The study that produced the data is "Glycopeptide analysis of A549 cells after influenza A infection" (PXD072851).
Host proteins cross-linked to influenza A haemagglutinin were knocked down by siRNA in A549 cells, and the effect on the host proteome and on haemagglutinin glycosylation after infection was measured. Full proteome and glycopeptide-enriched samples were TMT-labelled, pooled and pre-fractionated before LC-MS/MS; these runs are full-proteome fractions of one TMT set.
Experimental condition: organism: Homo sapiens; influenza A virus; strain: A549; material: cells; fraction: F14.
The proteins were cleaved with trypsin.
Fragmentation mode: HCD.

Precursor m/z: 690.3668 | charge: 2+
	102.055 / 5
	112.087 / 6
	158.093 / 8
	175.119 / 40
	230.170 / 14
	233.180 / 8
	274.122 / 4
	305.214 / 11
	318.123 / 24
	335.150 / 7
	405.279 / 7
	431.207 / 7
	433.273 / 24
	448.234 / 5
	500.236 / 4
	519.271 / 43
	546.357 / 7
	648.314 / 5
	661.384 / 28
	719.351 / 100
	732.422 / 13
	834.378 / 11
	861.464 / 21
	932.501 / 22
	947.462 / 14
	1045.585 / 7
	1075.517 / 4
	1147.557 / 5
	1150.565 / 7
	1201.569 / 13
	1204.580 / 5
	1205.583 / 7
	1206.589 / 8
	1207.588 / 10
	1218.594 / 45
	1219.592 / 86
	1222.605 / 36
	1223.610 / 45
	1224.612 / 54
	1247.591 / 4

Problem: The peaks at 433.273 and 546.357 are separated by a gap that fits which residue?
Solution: A gap of 113.084 fits leucine or isoleucine (L/I), residue mass 113.084.

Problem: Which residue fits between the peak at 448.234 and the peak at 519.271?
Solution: Observed difference: 71.037. Matching residue: alanine (A). Residue mass: 71.037.

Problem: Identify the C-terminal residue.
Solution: Arginine, R.

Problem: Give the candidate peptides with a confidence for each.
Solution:
1. [+304.2071]-QLDAEALC[+57.0215]R (confident)

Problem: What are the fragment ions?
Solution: y1 at 175.119 | y2 at 335.150 | y3 at 448.234 | y4 at 519.271 | y5 at 648.314 | y6 at 719.351 | y7 at 834.378 | y8 at 947.462 | b1 at 433.273 | b2 at 546.357 | b3 at 661.384 | b4 at 732.422 | b5 at 861.464 | b6 at 932.501 | b7 at 1045.585 | y1-NH3 at 158.093 | y2-NH3 at 318.123 | y3-NH3 at 431.207 | a1 at 405.279 | int LC[+57.0215] at 274.122 | E immonium at 102.055 | R-NH3 immonium at 112.087 | cleaved tag at 305.214